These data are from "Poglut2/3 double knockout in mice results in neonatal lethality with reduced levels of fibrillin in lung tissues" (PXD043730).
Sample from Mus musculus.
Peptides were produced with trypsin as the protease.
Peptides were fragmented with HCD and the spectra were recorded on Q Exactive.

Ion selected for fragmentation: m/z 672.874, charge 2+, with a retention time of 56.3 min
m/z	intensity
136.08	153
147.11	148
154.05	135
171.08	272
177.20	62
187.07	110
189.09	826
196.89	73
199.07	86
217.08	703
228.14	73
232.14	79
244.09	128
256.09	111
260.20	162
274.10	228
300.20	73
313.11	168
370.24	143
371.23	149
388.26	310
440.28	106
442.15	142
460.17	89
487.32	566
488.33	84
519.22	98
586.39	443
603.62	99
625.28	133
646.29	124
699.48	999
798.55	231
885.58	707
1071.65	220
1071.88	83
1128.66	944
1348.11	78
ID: SEGGESVLVVQLK - 0.99
Monoisotopic mass: 1343.7296 Da
Matched intensity: 83%
Bond coverage: 10 of 12
Protein match: Immunoglobulin superfamily member 10 (Igsf10, Q3V1M1)
Residues: 2288-2300
Interpreted peaks: 147.11 is y1, 187.07 is internal-EG, 189.09 is a2, 199.07 is b2-H2O, 217.08 is b2, 228.14 is internal-VQ, 244.09 is internal-EGG, 256.09 is b3-H2O, 260.20 is y2, 274.10 is b3, 313.11 is b4-H2O, 370.24 is y3-H2O, 371.23 is y3-NH3, 388.26 is y3, 440.28 is internal-LVVQ, 442.15 is b5-H2O, 460.17 is b5, 487.32 is y4, 586.39 is y5, 699.48 is y6, 798.55 is y7, 885.58 is y8, 1071.65 is y10, 1128.66 is y11